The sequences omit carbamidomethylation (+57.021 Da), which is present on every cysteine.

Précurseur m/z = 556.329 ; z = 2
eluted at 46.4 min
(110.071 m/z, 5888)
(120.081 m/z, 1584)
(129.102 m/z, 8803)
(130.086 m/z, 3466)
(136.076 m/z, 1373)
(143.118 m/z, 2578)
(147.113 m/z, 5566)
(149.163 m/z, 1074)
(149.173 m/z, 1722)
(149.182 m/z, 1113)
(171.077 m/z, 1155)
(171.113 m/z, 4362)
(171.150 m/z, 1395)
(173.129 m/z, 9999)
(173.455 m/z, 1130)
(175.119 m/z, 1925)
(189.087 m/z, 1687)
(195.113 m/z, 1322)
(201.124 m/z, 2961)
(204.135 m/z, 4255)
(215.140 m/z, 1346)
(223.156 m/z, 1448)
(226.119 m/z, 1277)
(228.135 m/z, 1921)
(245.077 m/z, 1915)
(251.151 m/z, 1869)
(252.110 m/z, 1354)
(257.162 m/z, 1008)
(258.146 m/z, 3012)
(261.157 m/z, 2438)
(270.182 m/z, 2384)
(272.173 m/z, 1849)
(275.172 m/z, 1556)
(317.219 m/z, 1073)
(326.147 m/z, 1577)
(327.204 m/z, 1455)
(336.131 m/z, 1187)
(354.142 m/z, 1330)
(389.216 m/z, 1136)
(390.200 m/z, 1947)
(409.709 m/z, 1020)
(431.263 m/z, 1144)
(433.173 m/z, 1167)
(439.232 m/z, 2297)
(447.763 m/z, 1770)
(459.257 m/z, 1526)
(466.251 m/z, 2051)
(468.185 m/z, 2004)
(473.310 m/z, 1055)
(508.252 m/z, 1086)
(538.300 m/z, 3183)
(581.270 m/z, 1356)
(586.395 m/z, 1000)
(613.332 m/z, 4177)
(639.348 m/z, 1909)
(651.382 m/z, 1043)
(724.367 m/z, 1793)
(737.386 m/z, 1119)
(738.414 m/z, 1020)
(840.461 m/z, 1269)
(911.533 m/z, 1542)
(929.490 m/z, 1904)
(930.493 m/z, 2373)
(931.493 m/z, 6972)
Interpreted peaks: 147.113 is y1 +K | 261.157 is y2 +N | 473.310 is y4 +VI | 586.395 is y5 +L | 911.533 is y8 +TSH | 201.124 is b2 +TV | 639.348 is b6 | 738.414 is b7 +V | 129.102 is y1-H2O | 130.086 is y1-NH3 | 508.252 is b5-H2O | 173.129 is a2 | 326.147 is int TSH | 327.204 is int VIN | 439.232 is int TSHL | 110.071 is imm. H
Top hit: TVTSHLVINK
ID confidence: almost certain
Chemical formula: C49H86N14O15
Monoisotopic mass: 1110.6397 Da
Share of listed intensity explained: 37%
From protein: Outer membrane autotransporter barrel domain protein (HMPREF0397_1639, D5REK4)
Position in protein: 1160-1169
Measured neutral mass: 1110.643 Da
Likely also present: AVVVQGPPGTGK, 2+, precursor 555.32. Ions: 171.113 is b2 | 204.135 is y2 | 270.182 is b3 | 459.257 is y5 | 613.332 is y7 | 651.382 is b7 | 840.461 is y9

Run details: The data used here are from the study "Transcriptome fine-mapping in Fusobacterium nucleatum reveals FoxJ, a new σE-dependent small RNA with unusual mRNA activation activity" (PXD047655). Sample organism: Fusobacterium nucleatum subsp. nucleatum ATCC 23726. Sample details: strain: ATCC 23726; material: cells; genome: NZ_CP028109.1. Digestion enzyme: trypsin. Acquisition details: instrument Orbitrap Fusion, fragmentation HCD.